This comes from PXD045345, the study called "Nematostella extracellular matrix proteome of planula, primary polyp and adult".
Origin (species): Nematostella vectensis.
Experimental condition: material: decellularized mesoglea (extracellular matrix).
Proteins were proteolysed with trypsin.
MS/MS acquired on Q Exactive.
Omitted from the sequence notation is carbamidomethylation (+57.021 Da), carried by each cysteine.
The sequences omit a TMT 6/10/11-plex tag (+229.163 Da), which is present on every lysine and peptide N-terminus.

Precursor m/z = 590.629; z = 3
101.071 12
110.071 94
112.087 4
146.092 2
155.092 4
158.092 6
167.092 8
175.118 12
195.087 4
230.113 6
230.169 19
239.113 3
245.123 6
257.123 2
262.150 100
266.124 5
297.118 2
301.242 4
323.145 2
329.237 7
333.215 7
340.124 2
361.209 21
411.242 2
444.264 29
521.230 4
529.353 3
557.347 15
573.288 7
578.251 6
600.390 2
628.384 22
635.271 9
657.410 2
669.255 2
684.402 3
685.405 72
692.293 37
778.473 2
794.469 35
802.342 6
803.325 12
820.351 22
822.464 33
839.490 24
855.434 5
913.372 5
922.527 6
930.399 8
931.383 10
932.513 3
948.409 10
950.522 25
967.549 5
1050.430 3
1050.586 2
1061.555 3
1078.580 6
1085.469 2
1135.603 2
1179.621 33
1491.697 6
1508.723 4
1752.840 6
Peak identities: imm. Q (101.07); imm. H (110.07); imm. R-NH3 (112.09); y1-NH3 (158.09); internal GH-CO (167.09); y1 (175.12); internal GH (195.09); intact tag (230.17); y2-NH3 (245.12); internal QQ (257.12); y2 (262.15); internal HQ (266.12); a1 (301.24); internal GHQ (323.15); b1 (329.24); b2 (444.26); y5 (521.23); a3 (529.35); b3 (557.35); y6 (578.25); a4 (600.39); b4 (628.38); y7 (635.27); a5 (657.41); b5 (685.41); y8 (692.29); a6 (794.47); y9-H2O (802.34); y9-NH3 (803.33); y9 (820.35); b6 (822.46); a7 (922.53); y10-H2O (930.40); y10-NH3 (931.38); b7-H2O (932.51); y10 (948.41); b7 (950.52); a8 (1050.59); b8-NH3 (1061.56); b8 (1078.58); y11 (1085.47); b9 (1135.60); b14-NH3 (1491.70); b14 (1508.72)
Proposed peptides:
- VDIAGHQQGGGGSDSR (firm, 99%)
PTMs: only the fixed ones; Monoisotopic mass: 1768.8655 Da; Matched intensity: 82%; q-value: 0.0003; Source protein: RRM domain-containing protein (NEMVEDRAFT_v1g238031, A7RG78); Species: Nematostella vectensis; Measured neutral mass: 1768.865 Da; Residues whose order the peaks leave open: G12-D14